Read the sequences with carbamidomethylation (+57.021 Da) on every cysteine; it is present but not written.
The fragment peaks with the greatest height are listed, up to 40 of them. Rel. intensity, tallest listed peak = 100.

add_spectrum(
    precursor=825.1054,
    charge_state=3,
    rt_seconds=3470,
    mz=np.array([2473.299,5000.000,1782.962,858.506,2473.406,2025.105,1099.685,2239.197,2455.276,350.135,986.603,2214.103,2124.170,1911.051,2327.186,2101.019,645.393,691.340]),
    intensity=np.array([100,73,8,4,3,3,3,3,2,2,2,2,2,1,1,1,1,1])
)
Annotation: 645.39 = y7, 858.51 = y10 +GGV, 986.60 = y11 +K, 1099.69 = y12 +L, 1782.96 = y19, 1911.05 = y20 +K, 2025.11 = y21 +N, 2124.17 = y22 +V, 2239.20 = y23 +D, 350.14 = b3 +SFD, 691.34 = b6 +VNK, 2101.02 = b22, 2214.10 = b23 +I, 2327.19 = b24 +L, 2473.30 = precursor
First choice: SFDVNKPGAEVDDLKGGVAGGSILK
Confidence in the match: near certain
Other contenders: none
Mods: none
Calculated mass: 2472.2860 Da
Error: +3.4 ppm
Matched intensity: 63%

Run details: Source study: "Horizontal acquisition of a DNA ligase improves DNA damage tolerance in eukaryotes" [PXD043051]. The sample was prepared from Adineta vaga. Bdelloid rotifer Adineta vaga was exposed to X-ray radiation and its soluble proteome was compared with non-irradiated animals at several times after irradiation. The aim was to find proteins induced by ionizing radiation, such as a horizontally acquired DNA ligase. Conditions of this sample: material: whole animal soluble protein extract. Digestion enzyme: trypsin. The mass spectrometer was timsTOF Pro.